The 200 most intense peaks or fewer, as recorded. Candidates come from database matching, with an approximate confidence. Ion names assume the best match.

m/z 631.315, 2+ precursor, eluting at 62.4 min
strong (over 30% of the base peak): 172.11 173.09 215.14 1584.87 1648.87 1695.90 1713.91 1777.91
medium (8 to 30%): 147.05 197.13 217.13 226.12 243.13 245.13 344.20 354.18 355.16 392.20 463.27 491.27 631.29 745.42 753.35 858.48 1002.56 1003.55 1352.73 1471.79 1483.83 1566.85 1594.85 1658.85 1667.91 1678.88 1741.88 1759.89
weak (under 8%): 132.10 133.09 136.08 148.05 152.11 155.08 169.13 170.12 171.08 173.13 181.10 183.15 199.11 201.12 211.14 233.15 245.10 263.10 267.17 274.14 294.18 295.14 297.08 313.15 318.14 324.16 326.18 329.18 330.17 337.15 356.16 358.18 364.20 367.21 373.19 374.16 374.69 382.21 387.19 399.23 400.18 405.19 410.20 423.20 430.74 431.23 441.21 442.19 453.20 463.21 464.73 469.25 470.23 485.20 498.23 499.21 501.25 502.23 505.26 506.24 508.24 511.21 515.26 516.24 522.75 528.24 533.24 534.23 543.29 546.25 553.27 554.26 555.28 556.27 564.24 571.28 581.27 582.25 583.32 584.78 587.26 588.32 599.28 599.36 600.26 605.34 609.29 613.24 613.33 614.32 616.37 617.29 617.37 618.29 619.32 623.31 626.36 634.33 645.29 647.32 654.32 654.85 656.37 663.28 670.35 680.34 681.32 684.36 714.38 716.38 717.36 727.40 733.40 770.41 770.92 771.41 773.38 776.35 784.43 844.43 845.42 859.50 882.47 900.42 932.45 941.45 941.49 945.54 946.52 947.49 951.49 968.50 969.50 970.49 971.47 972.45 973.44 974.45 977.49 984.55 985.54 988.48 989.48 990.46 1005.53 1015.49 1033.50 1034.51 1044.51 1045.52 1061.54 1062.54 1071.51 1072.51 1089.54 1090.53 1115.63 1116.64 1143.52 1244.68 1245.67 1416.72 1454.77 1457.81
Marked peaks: 173.09 is y2 +PG, 274.14 is y3 +T, 546.25 is y6 +QSG, 197.13 is b2 +VP, 344.20 is b3 +F, 491.27 is b4 +F, 588.32 is b5 +P, 716.38 is b6 +Q, 844.43 is b7 +Q, 988.48 is b9 +SG, 1089.54 is b10 +T, 155.08 is y2-H2O, 313.15 is y4-H2O, 400.18 is y5-H2O, 528.24 is y6-H2O, 753.35 is y8-H2O, 900.42 is y9-H2O, 326.18 is b3-H2O, 971.47 is b9-NH3, 169.13 is a2, 463.27 is a4, 1061.54 is a10
Match: VPFFPQQSGTPG (confidence 99%)
Calculated monoisotopic mass: 1260.6139 Da
Backbone bonds with an ion: 8 of 11
Protein: Ameloblastin (AMBN, Q9NP70)
Protein's organism: Homo sapiens
Neutral mass: 1260.615 Da

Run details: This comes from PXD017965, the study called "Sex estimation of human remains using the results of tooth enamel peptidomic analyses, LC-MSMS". Species: Homo sapiens. The study tests whether LC-MS/MS peptidomics of tooth enamel can estimate the sex of human remains by detecting X- and Y-chromosome amelogenin peptides. Teeth from 23 individuals of different archaeological age, preservation state and tooth generation (deciduous and permanent) were acid-etched and analysed. Two teeth were etched three times in succession; the others were etched once. Sample conditions: material: tooth enamel (archaeological remains). No protease was used to prepare these peptides. Instrument | Q Exactive.